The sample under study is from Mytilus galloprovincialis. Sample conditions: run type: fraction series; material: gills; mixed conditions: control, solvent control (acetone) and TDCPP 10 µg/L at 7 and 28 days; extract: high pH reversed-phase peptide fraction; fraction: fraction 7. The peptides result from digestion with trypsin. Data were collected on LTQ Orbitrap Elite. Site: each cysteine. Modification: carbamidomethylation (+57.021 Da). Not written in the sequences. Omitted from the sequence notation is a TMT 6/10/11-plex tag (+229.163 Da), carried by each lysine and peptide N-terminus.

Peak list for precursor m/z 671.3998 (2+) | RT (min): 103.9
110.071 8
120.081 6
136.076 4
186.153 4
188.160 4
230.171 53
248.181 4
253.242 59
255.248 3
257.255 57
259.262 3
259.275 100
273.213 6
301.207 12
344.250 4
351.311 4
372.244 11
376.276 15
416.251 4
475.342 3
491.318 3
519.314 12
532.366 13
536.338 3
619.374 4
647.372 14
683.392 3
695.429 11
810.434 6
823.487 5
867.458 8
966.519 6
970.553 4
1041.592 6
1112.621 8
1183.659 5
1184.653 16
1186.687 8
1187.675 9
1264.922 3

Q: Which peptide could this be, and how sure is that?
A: AAFQYGVK
Confidence: secure, 99%

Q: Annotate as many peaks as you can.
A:
mz,ion
376.276,y(1)+
475.342,y(2)+
532.366,y(3)+
695.429,y(4)+
823.487,y(5)+
970.553,y(6)+
1041.592,y(7)+
301.207,b(1)+
372.244,b(2)+
519.314,b(3)+
647.372,b(4)+
810.434,b(5)+
867.458,b(6)+
966.519,b(7)+
273.213,a(1)+
344.250,a(2)+
491.318,a(3)+
619.374,a(4)+
120.081,immonium F
136.076,immonium Y
230.171,tag ion

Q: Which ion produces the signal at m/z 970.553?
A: m/z 970.553 represents y(6)+, namely the last 6 residues (FQYGVK), charge 1+.

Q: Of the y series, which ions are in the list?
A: y1, y2, y3, y4, y5, y6 and y7.

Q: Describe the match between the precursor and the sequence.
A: Referenced to the computed m/z of 671.4002, the error is -0.6 ppm.

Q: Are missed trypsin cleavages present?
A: There are none.